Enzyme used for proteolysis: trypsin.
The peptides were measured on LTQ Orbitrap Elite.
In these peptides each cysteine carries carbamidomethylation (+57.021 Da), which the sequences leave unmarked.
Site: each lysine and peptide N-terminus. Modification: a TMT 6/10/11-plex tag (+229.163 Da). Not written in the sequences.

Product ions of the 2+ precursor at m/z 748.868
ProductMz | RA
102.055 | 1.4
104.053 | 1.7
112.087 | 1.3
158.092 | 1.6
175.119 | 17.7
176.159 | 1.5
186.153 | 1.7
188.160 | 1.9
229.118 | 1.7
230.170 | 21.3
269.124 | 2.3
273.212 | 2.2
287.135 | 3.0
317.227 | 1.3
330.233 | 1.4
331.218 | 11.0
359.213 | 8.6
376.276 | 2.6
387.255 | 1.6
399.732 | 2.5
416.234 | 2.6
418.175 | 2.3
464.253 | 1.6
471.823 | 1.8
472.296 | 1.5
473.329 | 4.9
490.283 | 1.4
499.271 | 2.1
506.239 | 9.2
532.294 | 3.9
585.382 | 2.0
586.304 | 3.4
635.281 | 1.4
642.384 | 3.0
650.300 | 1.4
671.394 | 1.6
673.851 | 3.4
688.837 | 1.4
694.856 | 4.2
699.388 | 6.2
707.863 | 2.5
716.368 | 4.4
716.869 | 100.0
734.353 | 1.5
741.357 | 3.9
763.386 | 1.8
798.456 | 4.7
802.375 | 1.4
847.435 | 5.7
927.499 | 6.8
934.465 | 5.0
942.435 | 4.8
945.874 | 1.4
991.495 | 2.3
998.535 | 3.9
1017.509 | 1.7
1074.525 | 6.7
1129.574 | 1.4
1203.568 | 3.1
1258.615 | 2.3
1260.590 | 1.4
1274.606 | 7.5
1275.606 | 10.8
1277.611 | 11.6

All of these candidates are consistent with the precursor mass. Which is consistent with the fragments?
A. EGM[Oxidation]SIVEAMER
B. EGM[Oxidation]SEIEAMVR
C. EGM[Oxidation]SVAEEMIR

EGM[Oxidation]SIVEAMER, candidate A. Number of matched b and y ions: 11 for A, 6 for B and 6 for C.

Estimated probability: 0.99
What each peak is:
716.869 → p-CH4SO^2+
230.170 → tag ion
175.119 → y1
331.218 → a1
506.239 → y4
359.213 → b1
927.499 → b7-CH4SO
1074.525 → y10-CH4SO
699.388 → b5-CH4SO
847.435 → y7
934.465 → y8
798.456 → b6-CH4SO
998.535 → b8-CH4SO
586.304 → b4-CH4SO
287.135 → y2-NH3
416.234 → b2
418.175 → y3-NH3
1258.615 → b10-CH4SO
991.495 → b7
499.271 → b3-CH4SO
763.386 → b5
1017.509 → y9-CH4SO
104.053 → immonium M
158.092 → y1-NH3
734.353 → y6
635.281 → y5
102.055 → immonium E
650.300 → b4
1129.574 → b9-CH4SO
112.087 → immonium R-NH3